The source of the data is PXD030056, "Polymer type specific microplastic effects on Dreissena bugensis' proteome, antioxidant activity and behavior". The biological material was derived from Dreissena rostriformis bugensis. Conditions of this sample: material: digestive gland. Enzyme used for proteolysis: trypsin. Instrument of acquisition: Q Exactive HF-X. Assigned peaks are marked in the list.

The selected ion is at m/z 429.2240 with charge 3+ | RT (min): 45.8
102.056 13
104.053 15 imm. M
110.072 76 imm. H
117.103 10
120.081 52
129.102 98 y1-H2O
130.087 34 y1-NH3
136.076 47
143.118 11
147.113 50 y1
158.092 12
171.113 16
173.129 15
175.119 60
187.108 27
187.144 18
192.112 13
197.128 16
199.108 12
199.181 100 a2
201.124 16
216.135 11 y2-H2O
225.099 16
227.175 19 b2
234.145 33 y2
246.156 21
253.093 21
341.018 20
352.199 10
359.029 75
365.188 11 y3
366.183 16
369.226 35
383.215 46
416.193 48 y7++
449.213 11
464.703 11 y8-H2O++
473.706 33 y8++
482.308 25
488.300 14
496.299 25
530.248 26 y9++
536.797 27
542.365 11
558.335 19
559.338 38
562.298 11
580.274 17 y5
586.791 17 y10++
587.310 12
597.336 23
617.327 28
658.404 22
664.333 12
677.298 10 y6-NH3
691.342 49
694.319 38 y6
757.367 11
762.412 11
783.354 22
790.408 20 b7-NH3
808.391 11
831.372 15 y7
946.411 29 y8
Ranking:
1. ILIDHNTNMSK, probability 0.99
Modified residues: none; Chemical formula: C54H92N16O18S; Theoretical neutral mass: 1284.6496 Da; Intensity explained: 42%; Backbone bonds with an ion: 9 of 10; Observed mass: 1284.650 Da; Order not shown by the fragments: T7-N8